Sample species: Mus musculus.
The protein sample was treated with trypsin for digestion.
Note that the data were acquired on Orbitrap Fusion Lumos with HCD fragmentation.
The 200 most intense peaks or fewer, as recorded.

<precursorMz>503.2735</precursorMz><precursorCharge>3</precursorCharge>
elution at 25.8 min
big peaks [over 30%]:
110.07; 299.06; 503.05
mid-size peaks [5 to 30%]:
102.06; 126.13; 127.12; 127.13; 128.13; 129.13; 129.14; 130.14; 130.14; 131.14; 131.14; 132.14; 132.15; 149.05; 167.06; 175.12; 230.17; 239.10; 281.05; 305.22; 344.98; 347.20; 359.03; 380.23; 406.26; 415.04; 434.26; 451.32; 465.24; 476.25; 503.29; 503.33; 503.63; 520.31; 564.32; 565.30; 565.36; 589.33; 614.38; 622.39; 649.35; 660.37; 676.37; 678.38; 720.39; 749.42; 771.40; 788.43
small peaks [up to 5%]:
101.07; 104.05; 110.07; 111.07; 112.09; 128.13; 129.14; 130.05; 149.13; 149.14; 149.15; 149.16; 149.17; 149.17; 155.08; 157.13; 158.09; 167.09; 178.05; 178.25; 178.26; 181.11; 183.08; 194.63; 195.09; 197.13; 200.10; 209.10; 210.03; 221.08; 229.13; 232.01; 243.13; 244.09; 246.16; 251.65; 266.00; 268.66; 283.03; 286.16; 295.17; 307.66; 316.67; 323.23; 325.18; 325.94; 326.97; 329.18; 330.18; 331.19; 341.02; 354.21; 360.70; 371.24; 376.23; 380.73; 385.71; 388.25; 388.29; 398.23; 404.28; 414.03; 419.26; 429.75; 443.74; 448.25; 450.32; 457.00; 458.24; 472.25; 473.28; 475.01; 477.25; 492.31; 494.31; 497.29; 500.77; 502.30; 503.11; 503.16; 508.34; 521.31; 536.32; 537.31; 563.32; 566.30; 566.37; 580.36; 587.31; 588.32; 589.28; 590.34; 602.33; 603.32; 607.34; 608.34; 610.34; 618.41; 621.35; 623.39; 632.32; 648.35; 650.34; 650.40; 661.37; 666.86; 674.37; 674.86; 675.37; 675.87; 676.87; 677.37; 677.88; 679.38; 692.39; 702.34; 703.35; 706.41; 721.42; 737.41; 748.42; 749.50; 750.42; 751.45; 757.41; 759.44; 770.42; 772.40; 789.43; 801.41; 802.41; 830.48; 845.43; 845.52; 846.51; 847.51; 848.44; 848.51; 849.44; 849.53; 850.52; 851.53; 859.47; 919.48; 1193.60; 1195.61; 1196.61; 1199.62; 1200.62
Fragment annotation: 175.12 is y1 +R; 246.16 is y2 +A; 347.20 is y3 +T; 476.25 is y4 +E; 589.33 is y5 +I; 295.17 is y5++; 660.37 is y6 +A; 788.43 is y7 +Q; 859.47 is y8 +A; 406.26 is b1 +(tmtpro)-T; 520.31 is b2 +N; 649.35 is b3 +E; 720.39 is b4 +A; 848.44 is b5 +Q; 919.48 is b6 +A; 158.09 is y1-NH3; 229.13 is y2-NH3; 330.18 is y3-NH3; 458.24 is y4-H2O; 286.16 is y5-H2O++; 770.42 is y7-H2O; 771.40 is y7-NH3; 385.71 is y7-H2O++; 632.32 is b3-NH3; 492.31 is a2; 621.35 is a3; 692.39 is a4; 101.07 is Q immonium; 102.06 is E immonium; 112.09 is R-NH3 immonium; 305.22 is whole tag; 126.13 is reporter; 127.12 is reporter; 127.13 is reporter; 128.13 is reporter; 128.13 is reporter; 129.13 is reporter; 129.14 is reporter; 129.14 is reporter; 130.14 is reporter; 130.14 is reporter; 131.14 is reporter; 131.14 is reporter; 132.14 is reporter; 132.15 is reporter; 477.25 is y4 isotope; 521.31 is b2 isotope; 590.34 is y5 isotope; 661.37 is y6 isotope; 772.40 is y7-NH3 isotope; 789.43 is y7 isotope; 849.44 is b5 isotope
Assignment: (tmtpro)-TNEAQAIETAR, very high, 99%
Mods: a TMTpro tag on the N-terminus; Precursor error: +1.6 ppm; Share of listed intensity explained: 36%; Bonds covered: 10 of 10
Likely interfering peptide: (tmtpro)-EMLAHGGGK(tmtpro) (3+), giving 451.32 is y1; 508.34 is y2; 565.30 is b2; 565.36 is y3; 622.39 is y4; 678.38 is b3; 749.42 is b4; 759.44 is y5; 830.48 is y6